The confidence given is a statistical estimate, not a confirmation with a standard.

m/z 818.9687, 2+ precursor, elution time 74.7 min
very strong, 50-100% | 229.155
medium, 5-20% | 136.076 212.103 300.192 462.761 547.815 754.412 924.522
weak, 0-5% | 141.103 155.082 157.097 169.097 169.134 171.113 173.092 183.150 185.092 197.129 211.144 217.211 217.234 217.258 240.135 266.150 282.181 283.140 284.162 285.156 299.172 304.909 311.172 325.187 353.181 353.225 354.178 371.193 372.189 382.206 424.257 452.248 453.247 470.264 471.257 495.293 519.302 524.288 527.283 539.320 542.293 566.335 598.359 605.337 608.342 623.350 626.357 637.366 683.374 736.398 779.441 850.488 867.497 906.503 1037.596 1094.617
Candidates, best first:
1. SPVSVGVGAIGLGATAAPL | 99%
Modifications: none | Calculated mass: 1635.9196 Da | Precursor mass error: +2.0 ppm | Matched intensity: 69% | Protein: Uncharacterized protein (HERILL_LOCUS8684, A0A7R8URU7) | Species: Hermetia illucens | Measured neutral mass: 1635.923 Da
Ion assignments: 141.103 [int. AP-CO]; 155.082 [int. AT-H2O]; 157.097 [a2]; 169.097 [int. AP]; 169.134 [int. PV-CO]; 171.113 [int. IG]; 173.092 [int. AT]; 185.092 [b2]; 197.129 [int. PV]; 211.144 [y2-H2O]; 229.155 [y2]; 240.135 [int. AAP]; 266.150 [b3-H2O]; 282.181 [y3-H2O]; 284.162 [b3]; 285.156 [int. GVGA]; 299.172 [int. GAIG]; 300.192 [y3]; 353.181 [b4-H2O]; 371.193 [b4]; 452.248 [b5-H2O]; 470.264 [b5]; 527.283 [b6]; 539.320 [int. PVSVGV]; 598.359 [a7]; 608.342 [b7-H2O]; 626.357 [b7]; 683.374 [b8]; 736.398 [b9-H2O]; 754.412 [b9]; 867.497 [b10]; 906.503 [b11-H2O]; 924.522 [b11]; 1037.596 [b12]; 1094.617 [b13]

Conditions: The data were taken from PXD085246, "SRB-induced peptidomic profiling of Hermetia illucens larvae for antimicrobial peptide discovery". Material from Hermetia illucens was analysed. Experimental condition: material: whole larvae; time: fifth-instar larvae, 24 h after challenge; treatment: untreated control; extract: 8 M urea lysate, ultrafiltration filtrate (peptides). The peptides were analyzed without enzymatic digestion. The measurements used Q Exactive HF-X as the mass spectrometer and HCD for fragmentation.